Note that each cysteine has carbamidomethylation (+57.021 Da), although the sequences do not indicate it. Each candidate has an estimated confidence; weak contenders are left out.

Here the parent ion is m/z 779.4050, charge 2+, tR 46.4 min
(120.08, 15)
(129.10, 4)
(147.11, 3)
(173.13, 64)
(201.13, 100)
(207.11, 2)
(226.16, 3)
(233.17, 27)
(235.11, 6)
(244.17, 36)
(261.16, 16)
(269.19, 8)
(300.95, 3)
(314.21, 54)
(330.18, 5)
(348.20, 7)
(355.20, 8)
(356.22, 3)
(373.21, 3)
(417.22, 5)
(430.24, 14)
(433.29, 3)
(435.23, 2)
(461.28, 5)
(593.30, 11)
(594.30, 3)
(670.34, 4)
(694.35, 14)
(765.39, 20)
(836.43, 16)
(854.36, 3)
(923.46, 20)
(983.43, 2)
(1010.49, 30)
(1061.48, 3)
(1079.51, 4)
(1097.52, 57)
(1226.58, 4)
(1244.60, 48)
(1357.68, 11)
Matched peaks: y1 +K = 147.11 | y2 +P = 244.17 | y3 +E = 373.21 | y4 +G = 430.24 | y5 +Y = 593.30 | y6 +T = 694.35 | y7 +A = 765.39 | y8 +A = 836.43 | y9 +S = 923.46 | y10 +S = 1010.49 | y11 +S = 1097.52 | y12 +F = 1244.60 | y13 +I = 1357.68 | b2 +SI = 201.13 | b3 +I = 314.21 | b4 +F = 461.28 | y1-H2O = 129.10 | y2-H2O = 226.16 | y3-H2O = 355.20 | y11-H2O = 1079.51 | y12-H2O = 1226.58 | y13-H2O++ = 670.34 | a2 = 173.13 | a4 = 433.29 | int(FS-CO) = 207.11 | int(IF-CO) = 233.17 | int(FS) = 235.11 | int(IF) = 261.16 | int(IFS-H2O) = 330.18 | int(IFS) = 348.20 | int(IFSS) = 435.23 | immonium F = 120.08
Top candidate: SIIFSSSAATYGEPK
Reliability: confident
Other possibilities: n/a
Modified residues: none | Molecular formula: C70H108N16O24 | Protein match: UDP-glucose 4-epimerase (galE, A0AAW9JYU7) | Residues: 111-125 | Organism: Carnobacterium maltaromaticum | Neutral mass: 1556.795 Da

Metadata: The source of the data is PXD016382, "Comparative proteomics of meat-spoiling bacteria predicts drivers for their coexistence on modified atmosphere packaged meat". Sample conditions: material: bacterial cells; medium: meat simulation medium; time: exponential growth phase. Proteins were subjected to digestion with trypsin. The fragmentation method was HCD, and the measurements were made on Q Exactive HF-X.